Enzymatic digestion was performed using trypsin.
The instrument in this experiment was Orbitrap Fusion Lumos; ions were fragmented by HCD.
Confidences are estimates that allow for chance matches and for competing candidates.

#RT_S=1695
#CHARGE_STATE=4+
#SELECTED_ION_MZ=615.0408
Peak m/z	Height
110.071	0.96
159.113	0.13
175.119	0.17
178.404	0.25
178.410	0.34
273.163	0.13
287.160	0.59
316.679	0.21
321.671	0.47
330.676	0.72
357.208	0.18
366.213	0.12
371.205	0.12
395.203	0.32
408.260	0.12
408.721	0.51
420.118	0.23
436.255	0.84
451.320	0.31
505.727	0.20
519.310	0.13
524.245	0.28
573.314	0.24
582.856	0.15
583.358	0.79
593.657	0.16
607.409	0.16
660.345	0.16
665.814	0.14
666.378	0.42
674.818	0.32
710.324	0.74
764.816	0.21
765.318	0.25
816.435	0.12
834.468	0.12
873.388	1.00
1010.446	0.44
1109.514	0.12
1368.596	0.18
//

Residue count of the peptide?
18 residues long.

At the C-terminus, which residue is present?
Arginine, written R.

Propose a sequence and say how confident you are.
(+304.21)-MHSVGIC(+57.02)GSDVHYWEYGR
Match confidence: confident

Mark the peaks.
873.388 y6, 110.071 immonium H, 436.255 b1, 710.324 y5, 330.676 b3^2, 287.160 b2^2, 408.721 b5^2, 321.671 b3-H2O^2, 1010.446 y7, 674.818 b10^2, 395.203 y3, 524.245 y4, 765.318 y12^2 iso1, 573.314 b2, 420.118 internal-C(+57.02)GSD, 764.816 y12^2, 505.727 y7^2, 1368.596 y11, 175.119 y1, 660.345 b3, 665.814 b10-H2O^2, 816.435 b5, 1109.514 y8, 408.260 a1, 371.205 b4-H2O^2